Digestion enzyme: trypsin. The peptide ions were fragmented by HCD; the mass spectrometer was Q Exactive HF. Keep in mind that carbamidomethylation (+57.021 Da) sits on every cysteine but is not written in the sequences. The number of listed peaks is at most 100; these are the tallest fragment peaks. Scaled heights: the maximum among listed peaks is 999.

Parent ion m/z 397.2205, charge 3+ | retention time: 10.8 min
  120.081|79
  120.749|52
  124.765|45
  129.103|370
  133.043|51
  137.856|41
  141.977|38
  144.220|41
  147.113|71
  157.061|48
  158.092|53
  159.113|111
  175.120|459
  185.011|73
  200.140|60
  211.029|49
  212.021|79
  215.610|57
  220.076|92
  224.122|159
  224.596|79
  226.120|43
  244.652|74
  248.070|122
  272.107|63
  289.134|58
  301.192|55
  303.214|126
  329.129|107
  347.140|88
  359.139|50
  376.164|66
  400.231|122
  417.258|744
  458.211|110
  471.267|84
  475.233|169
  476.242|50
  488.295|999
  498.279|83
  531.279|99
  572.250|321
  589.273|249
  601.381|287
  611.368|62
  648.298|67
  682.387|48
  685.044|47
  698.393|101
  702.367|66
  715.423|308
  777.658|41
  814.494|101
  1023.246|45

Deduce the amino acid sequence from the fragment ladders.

The precursor m/z of 397.2205 at charge 3+ translates to a neutral mass of 1188.640 Da.

Beginning at water plus a proton (19.018), read the y ions from the C-terminus:
y1 175.120: +156.102 = R
y2 303.214: +128.094 = K
y3 417.258: +114.044 = N
y4 488.295: +71.037 = A
y5 601.381: +113.086 = L/I
y6 715.423: +114.042 = N
y7 814.494: +99.071 = V
From the last y ion to the intact peptide (MH+): 375.15 = an unresolved gap

The b series is read from the N-terminus and starts from a proton (1.007):
b2 289.134: +288.127 = possibly C(+57.02) + K (order not shown)
b3 376.164: +87.030 = S
b4 475.233: +99.069 = V
b5 589.273: +114.040 = N
b6 702.367: +113.094 = L/I

What the steps support is (288.127 Da)SVNLANKR; they leave the rest open. Leu and Ile weigh the same, so both are written L.

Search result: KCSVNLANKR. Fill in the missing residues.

288.127 = KC[Carbamidomethyl] (calculated 288.126)
The whole peptide comes to 1188.640 Da, against 1188.640 measured.

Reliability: 99%
Peak identities: 175.12 = y1; 303.21 = y2; 417.26 = y3; 488.30 = y4; 244.65 = y4^2; 601.38 = y5; 301.19 = y5^2; 715.42 = y6; 814.49 = y7; 531.28 = y9^2; 289.13 = b2; 376.16 = b3; 475.23 = b4; 589.27 = b5; 702.37 = b6; 158.09 = y1-17; 400.23 = y3-17; 471.27 = y4-17; 698.39 = y6-17; 272.11 = b2-17; 359.14 = b3-17; 458.21 = b4-17; 572.25 = b5-17; 220.08 = internal-CS-28; 248.07 = internal-CS; 329.13 = internal-CSV-18; 347.14 = internal-CSV; 133.04 = imm. C(cam)